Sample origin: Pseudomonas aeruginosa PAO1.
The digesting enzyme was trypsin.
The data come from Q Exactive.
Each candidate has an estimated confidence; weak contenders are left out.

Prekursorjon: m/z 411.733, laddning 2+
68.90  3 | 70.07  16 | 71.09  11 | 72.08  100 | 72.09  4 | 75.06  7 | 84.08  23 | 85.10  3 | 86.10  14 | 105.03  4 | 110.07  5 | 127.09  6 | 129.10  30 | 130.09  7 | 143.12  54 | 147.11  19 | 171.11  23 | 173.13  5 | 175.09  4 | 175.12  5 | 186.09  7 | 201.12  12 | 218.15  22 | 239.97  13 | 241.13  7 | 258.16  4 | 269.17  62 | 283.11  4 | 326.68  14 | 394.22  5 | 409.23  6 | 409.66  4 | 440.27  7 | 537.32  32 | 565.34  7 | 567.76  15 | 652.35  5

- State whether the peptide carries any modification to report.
  No, none.

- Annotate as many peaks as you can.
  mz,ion
70.07,imm P
84.08,imm K-NH3
86.10,imm L/I
110.07,imm H
129.10,y1-H2O
130.09,y1-NH3
143.12,a2
147.11,y1
171.11,b2
269.17,y4(2+)
326.68,y5(2+)
440.27,y3
537.32,y4
652.35,y5

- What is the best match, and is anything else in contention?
  GIDPHRK
Confidence: 95%

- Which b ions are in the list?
  b2.

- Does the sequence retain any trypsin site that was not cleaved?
  No cut occurred after R6, so the count is 1.